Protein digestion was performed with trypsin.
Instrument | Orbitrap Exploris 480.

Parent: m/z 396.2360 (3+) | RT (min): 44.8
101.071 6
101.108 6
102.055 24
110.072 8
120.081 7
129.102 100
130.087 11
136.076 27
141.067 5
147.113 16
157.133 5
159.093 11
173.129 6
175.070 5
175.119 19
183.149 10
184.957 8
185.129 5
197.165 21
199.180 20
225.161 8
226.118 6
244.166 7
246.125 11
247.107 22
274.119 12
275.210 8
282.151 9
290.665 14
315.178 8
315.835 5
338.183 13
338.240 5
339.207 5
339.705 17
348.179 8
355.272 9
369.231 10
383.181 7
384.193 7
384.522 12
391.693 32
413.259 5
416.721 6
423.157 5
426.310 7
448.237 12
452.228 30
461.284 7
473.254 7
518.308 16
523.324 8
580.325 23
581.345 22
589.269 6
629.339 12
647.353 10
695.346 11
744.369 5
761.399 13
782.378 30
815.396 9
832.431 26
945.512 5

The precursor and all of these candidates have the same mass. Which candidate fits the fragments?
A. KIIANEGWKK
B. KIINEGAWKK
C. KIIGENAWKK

Choice A, KIIANEGWKK.

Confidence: very strong, 99%
Peak assignments:
y_1 +K 147.11
y_2 +K 275.21
y_3 +W 461.28
y_4 +G 518.31
y_5 +E 647.35
y_6 +N 761.40
y_7 +A 832.43
y_7++ 416.72
y_8 +I 945.51
y_8++ 473.25
b_3 +KII 355.27
b_4 +A 426.31
y_1-H2O 129.10
y_1-NH3 130.09
y_5-H2O 629.34
y_5-H2O++ 315.18
y_6-NH3 744.37
y_7-NH3 815.40
b_2-NH3 225.16
b_3-NH3 338.24
b_5-NH3 523.32
b_8-NH3++ 448.24
a_1 101.11
immonium E 102.06
immonium W 159.09